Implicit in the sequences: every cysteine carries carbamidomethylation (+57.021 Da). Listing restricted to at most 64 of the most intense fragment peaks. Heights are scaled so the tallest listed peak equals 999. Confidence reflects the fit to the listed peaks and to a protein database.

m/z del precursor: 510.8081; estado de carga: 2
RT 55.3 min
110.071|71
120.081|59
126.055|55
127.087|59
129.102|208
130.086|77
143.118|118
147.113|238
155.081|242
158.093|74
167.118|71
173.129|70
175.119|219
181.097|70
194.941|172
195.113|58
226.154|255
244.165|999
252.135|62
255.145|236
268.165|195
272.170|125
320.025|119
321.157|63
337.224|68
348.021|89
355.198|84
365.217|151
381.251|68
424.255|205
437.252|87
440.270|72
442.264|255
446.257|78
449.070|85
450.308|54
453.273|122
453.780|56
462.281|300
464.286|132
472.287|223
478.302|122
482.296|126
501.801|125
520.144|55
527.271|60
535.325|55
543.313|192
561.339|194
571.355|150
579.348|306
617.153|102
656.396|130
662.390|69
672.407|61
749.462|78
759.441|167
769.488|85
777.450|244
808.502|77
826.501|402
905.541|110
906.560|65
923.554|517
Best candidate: PPGLLTPTPK (prob. 99%)
Modified residues: none | Molecular formula: C48H81N11O13 | Calculated mass: 1019.6015 Da | Precursor mass error: +0.1 ppm | Protein's organism: Homo sapiens | Precursor neutral mass: 1019.602 Da
Fragment matches:
110.071|71 none
120.081|59 none
126.055|55 none
127.087|59 int PG-CO
129.102|208 y1-H2O
130.086|77 y1-NH3
143.118|118 none
147.113|238 y1
155.081|242 int PG
158.093|74 none
167.118|71 a2
173.129|70 none
175.119|219 none
181.097|70 none
194.941|172 none
195.113|58 b2
226.154|255 y2-H2O
244.165|999 y2
252.135|62 b3
255.145|236 none
268.165|195 int PGL
272.170|125 none
320.025|119 none
321.157|63 none
337.224|68 a4
348.021|89 none
355.198|84 none
365.217|151 b4
381.251|68 int PGLL
424.255|205 y4-H2O
437.252|87 none
440.270|72 none
442.264|255 y4
446.257|78 none
449.070|85 none
450.308|54 a5
453.273|122 y9-H2O 2+
453.780|56 none
462.281|300 y9 2+
464.286|132 none
472.287|223 none
478.302|122 b5
482.296|126 int PGLLT
501.801|125 parent-H2O 2+
520.144|55 none
527.271|60 none
535.325|55 none
543.313|192 y5
561.339|194 b6-H2O
571.355|150 none
579.348|306 b6
617.153|102 none
656.396|130 y6
662.390|69 none
672.407|61 none
749.462|78 none
759.441|167 b8-H2O
769.488|85 y7
777.450|244 b8
808.502|77 none
826.501|402 y8
905.541|110 y9-H2O
906.560|65 none
923.554|517 y9

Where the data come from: Source organism: Homo sapiens. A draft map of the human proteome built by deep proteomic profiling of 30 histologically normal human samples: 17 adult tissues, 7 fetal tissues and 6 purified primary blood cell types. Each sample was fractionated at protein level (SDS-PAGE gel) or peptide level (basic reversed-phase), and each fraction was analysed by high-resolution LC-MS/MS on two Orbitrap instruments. Experimental condition: clinical group: histologically normal; time: adult; material: platelets; extract: SDS-PAGE gel protein fractionation; method: gel fractionation, LTQ Orbitrap Elite; fraction: 03. Fragmentation technique: HCD.